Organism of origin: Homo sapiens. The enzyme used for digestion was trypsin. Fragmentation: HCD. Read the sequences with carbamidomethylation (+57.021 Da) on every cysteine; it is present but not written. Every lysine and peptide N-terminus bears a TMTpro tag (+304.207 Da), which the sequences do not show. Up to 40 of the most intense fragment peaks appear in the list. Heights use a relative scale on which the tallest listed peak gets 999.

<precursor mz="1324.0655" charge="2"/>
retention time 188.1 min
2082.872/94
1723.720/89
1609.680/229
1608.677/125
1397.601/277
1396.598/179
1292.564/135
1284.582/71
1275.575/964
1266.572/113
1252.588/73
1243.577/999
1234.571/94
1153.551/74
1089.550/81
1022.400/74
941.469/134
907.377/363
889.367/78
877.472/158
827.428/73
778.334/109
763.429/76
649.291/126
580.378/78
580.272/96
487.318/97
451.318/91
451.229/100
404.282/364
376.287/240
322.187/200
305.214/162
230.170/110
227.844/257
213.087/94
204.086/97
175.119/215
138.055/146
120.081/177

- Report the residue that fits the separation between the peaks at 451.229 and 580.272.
  The gap is 129.043, which matches glutamate (E), residue mass 129.043.

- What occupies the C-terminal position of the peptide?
  Arginine, i.e. R.

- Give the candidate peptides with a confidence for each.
  #1 VM[+15.9949]FENPDFQVDEES[+79.9663]EEFR | 99%

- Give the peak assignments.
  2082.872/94 unknown
1723.720/89 unknown
1609.680/229 y13-H3PO4 13C
1608.677/125 y13-H3PO4
1397.601/277 y11-H3PO4 13C
1396.598/179 y11-H3PO4
1292.564/135 unknown
1284.582/71 unknown
1275.575/964 unknown
1266.572/113 unknown
1252.588/73 unknown
1243.577/999 unknown
1234.571/94 unknown
1153.551/74 b7
1089.550/81 b7-CH4SO
1022.400/74 y8-H3PO4
941.469/134 b5
907.377/363 y7-H3PO4
889.367/78 unknown
877.472/158 b5-CH4SO
827.428/73 b4
778.334/109 y6-H3PO4
763.429/76 b4-CH4SO
649.291/126 y5-H3PO4
580.378/78 unknown
580.272/96 y4
487.318/97 b2-CH4SO
451.318/91 unknown
451.229/100 y3
404.282/364 b1
376.287/240 a1
322.187/200 y2
305.214/162 tag ion
230.170/110 unknown
227.844/257 unknown
213.087/94 unknown
204.086/97 unknown
175.119/215 y1
138.055/146 unknown
120.081/177 imm. F

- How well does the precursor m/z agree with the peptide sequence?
  A theoretical m/z of 1324.0652 puts the error at +0.3 ppm.

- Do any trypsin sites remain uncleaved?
  None present.